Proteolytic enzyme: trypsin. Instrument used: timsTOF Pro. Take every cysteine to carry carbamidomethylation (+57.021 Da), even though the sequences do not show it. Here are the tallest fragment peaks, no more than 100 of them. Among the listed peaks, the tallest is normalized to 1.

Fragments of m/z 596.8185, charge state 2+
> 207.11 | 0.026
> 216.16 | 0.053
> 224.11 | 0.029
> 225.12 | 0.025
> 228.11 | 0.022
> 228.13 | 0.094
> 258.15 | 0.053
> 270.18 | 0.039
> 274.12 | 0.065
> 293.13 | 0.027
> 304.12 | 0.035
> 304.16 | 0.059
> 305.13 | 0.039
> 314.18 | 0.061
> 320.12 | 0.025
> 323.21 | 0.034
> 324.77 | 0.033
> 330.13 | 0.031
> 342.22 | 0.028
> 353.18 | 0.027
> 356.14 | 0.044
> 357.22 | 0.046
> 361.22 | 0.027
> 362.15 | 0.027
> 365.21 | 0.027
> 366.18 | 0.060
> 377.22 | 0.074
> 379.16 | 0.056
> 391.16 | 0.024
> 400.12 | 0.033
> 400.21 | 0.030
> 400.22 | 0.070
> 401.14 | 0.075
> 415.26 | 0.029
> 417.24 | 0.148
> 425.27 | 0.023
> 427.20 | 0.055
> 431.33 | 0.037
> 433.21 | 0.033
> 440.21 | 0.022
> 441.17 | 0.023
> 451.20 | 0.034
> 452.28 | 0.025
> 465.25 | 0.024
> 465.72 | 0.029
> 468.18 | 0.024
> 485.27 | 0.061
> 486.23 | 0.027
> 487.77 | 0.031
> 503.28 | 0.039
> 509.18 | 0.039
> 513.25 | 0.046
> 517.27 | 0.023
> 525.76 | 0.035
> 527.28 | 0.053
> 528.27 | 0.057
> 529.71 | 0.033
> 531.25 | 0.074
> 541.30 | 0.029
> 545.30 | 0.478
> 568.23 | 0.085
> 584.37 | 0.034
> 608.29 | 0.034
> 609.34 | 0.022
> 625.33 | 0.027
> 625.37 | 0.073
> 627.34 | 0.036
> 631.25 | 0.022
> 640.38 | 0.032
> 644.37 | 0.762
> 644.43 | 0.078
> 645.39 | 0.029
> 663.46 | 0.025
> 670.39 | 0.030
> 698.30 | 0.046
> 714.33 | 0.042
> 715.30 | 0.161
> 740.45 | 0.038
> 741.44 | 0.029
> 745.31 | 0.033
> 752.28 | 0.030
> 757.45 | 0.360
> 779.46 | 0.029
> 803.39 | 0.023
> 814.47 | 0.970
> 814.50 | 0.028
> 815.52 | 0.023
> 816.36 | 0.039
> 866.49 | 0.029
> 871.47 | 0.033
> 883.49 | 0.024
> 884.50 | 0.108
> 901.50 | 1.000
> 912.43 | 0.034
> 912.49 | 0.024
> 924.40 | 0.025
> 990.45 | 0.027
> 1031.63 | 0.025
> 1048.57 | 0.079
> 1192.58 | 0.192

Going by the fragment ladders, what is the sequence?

A neutral mass of 1191.622 Da follows from the precursor at m/z 596.8185 with charge 2+.

Reading from the C-terminal end, the y series starts at water plus a proton (19.018):
y2 304.16: +285.14 = possibly E + R, or V + W
y3 417.24: +113.08 = L/I
y4 545.30: +128.06 = Q
y5 644.37: +99.07 = V
y6 757.45: +113.08 = L/I
y7 814.47: +57.02 = G
y8 901.50: +87.03 = S
y9 1048.57: +147.07 = F
From the last y ion up to MH+: 144.06 = possibly G + S

Combined: {144.06}FSGLVQL{285.14}. These steps give only the mass of each gap. L = Leu or Ile.

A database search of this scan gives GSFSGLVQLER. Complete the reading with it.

144.06: GS, 144.053 by calculation
285.14: ER, 285.144 by calculation
Its calculated mass is 1191.625 Da, and the precursor gives 1191.622.

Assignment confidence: firm, 99%
Assigned peaks: {"228.13": "internal-VQ", "258.15": "internal-SGL", "270.18": "internal-GLV", "274.12": "b3-H2O", "304.16": "y2", "379.16": "b4", "417.24": "y3", "527.28": "y4-H2O", "528.27": "y4-NH3", "531.25": "b6-H2O", "545.30": "y4", "627.34": "y5-NH3", "644.37": "y5", "757.45": "y6", "814.47": "y7", "871.47": "b9-H2O", "883.49": "y8-H2O", "901.50": "y8", "1048.57": "y9"}